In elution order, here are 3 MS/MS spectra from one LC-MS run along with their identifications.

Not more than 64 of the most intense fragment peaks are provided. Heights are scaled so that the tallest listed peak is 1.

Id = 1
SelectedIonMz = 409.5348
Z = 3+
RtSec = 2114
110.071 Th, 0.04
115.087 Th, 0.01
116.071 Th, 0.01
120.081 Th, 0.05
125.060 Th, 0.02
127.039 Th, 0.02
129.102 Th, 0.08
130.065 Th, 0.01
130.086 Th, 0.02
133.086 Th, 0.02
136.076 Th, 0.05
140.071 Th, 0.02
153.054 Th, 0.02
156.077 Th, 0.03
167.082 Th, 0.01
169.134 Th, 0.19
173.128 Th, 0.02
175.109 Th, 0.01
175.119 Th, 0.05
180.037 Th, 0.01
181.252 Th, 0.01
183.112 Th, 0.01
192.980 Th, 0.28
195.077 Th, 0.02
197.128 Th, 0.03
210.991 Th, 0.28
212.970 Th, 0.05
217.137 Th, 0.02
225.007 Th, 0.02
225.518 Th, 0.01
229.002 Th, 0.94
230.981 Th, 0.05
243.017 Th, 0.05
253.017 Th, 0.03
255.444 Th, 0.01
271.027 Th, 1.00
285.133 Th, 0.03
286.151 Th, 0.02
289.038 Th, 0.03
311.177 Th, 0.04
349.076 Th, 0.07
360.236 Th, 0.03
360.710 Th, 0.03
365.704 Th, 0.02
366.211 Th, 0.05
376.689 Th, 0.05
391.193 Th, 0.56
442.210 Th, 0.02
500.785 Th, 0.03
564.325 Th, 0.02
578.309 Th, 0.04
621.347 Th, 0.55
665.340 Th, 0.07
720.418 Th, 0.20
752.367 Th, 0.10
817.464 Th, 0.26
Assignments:
175.119: y1
360.236: y3
578.309: y5
665.340: y6
752.367: y7
376.689: y7^2
442.210: y8^2
Best hit: ETIMSSSMGKR
P(correct): 0.90
Competing matches: none
Error: +2.5 ppm

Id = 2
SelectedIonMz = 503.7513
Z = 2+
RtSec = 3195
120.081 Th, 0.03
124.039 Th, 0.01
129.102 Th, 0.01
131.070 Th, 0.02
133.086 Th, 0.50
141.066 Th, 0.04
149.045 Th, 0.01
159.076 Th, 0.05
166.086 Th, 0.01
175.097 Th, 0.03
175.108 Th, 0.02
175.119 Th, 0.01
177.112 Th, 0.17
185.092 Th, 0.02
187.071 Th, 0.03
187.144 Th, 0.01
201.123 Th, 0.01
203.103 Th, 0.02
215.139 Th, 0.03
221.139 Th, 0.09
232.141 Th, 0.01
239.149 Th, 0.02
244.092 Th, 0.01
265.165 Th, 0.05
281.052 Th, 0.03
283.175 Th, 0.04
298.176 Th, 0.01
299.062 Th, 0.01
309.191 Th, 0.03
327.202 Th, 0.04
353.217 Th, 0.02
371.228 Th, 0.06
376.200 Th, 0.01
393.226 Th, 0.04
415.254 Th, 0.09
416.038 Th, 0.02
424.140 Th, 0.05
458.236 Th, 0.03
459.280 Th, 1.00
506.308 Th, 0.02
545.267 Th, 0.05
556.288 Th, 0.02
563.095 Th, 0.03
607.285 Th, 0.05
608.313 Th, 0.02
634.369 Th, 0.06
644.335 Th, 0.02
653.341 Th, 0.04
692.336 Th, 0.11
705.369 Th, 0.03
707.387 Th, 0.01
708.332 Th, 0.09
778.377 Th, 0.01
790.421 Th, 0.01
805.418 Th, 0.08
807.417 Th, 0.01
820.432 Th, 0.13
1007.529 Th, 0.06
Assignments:
166.086: y1
393.226: y3
506.308: y4
634.369: y5
820.432: y7
187.071: b2
244.092: b3
376.200: y3-NH3
159.076: a2
120.081: imm(F)
Best hit: GEGEQIRAF
P(correct): 0.90
Competing matches: none
Error: +0.1 ppm

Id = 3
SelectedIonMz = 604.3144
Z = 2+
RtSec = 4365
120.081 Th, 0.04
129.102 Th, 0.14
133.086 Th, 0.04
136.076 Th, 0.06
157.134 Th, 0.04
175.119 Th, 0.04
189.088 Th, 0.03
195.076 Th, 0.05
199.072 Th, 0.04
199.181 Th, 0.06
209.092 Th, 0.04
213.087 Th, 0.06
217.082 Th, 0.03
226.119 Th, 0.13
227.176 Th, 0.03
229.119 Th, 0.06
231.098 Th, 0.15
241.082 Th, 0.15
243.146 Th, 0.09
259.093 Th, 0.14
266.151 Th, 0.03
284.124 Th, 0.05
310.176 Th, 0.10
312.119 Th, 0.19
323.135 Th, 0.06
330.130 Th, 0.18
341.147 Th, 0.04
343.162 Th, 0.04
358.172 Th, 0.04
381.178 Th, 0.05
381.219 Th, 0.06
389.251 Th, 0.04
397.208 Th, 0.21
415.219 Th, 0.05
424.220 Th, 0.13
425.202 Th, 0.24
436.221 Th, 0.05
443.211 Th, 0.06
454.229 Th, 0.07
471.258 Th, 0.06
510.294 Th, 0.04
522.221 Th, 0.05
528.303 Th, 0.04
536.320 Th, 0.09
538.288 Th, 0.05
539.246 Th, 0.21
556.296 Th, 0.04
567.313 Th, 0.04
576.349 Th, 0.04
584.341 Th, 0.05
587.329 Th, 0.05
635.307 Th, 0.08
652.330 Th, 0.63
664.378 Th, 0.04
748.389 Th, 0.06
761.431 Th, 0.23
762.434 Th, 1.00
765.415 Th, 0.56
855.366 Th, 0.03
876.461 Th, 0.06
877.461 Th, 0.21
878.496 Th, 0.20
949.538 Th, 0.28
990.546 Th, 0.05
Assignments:
310.176: y2
424.220: y3
539.246: y4
652.330: y5
765.415: y6
878.496: y7
949.538: y8
259.093: b2
330.130: b3
443.211: b4
556.296: b5
522.221: y4-NH3
635.307: y5-NH3
748.389: y6-NH3
241.082: b2-H2O
312.119: b3-H2O
425.202: b4-H2O
538.288: b5-H2O
231.098: a2
415.219: a4
528.303: a5
199.181: int. LI-CO
227.176: int. LI
229.119: int. LD
243.146: int. NK
343.162: int. LDN
358.172: int. DNK
471.258: int. LDNK
136.076: imm(Y)
Best hit: EEALILDNKY
P(correct): 0.99
Competing matches: none
Error: +0.9 ppm
Another precursor seems to contribute: ESIDPQFTIR (2+, m/z 603.31): y1 175.119, b2 217.082, y3 389.251, y4 536.320, y5 664.378, y6 761.431, y7 876.461

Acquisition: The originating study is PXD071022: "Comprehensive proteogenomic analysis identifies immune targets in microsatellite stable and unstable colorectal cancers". Taxonomy: Homo sapiens. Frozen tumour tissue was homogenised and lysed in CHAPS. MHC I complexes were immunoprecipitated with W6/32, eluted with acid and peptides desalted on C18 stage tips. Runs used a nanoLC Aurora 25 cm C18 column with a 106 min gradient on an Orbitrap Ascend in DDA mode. Recorded for this sample: material: primary tumor tissue (colon); clinical group: colorectal adenocarcinoma; extract: HLA class I peptides (W6/32 immunoprecipitation). No protease step here; the peptides were measured undigested. The mass spectrometer was Orbitrap Ascend.